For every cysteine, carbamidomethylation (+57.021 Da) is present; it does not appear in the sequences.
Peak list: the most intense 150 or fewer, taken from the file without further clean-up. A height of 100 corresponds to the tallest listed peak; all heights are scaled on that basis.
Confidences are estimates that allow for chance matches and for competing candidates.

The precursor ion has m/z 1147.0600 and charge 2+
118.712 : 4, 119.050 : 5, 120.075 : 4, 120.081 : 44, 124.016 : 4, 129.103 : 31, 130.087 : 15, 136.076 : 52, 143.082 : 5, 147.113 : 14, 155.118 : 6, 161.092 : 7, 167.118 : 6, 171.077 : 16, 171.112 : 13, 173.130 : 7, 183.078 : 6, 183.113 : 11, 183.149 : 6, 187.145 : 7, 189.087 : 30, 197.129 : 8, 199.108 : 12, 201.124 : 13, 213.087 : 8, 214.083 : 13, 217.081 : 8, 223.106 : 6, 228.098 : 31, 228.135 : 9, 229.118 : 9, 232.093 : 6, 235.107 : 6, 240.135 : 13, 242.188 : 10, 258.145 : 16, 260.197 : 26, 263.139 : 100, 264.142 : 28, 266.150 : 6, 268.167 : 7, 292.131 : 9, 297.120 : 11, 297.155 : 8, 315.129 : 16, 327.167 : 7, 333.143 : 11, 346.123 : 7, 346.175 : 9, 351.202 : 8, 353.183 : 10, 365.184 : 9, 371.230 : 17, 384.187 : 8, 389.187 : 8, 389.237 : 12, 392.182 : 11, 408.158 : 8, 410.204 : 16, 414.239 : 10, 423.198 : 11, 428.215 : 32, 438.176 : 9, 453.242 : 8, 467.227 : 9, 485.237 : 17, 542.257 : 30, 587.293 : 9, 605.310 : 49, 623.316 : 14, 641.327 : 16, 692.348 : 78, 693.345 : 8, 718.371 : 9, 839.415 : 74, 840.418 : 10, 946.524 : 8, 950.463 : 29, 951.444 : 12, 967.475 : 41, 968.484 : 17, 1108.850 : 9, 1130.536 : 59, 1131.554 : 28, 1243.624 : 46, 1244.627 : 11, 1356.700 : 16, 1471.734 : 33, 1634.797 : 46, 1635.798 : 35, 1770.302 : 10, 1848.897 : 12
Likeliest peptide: TSGSLGGVYDLLYQFSSEELK
Probability: 90%
PTMs: none; Elemental formula: C103H157N23O36; Matched intensity: 75%; Taxon: Homo sapiens
Assigned peaks:
mz,ion
147.113,y1
260.197,y2
389.237,y3
605.310,y5
692.348,y6
839.415,y7
967.475,y8
1130.536,y9
1243.624,y10
1356.700,y11
1471.734,y12
1634.797,y13
189.087,b2
333.143,b4
129.103,y1-H2O
130.087,y1-NH3
242.188,y2-H2O
371.230,y3-H2O
171.077,b2-H2O
228.098,b3-H2O
315.129,b4-H2O
428.215,b5-H2O
485.237,b6-H2O
542.257,b7-H2O
641.327,b8-H2O
161.092,a2
171.112,int(LG)
173.130,int(SL-CO)
183.113,int(SL-H2O)
201.124,int(SL)
214.083,int(SGS-H2O)
217.081,int(SE)
228.135,int(LGG)
229.118,int(DL)
232.093,int(SGS)
235.107,int(FS)
240.135,int(GSL-H2O)
258.145,int(GSL)
263.139,int(VY)
292.131,int(YQ)
346.123,int(SEE)
392.182,int(YDL)
120.081,immonium F
136.076,immonium Y
264.142,int(VY) iso1
840.418,y7 iso1
968.484,y8 iso1
1244.627,y10 iso1
1635.798,y13 iso1

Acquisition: The sample was sourced from Homo sapiens. MS2 fragmentation method: HCD.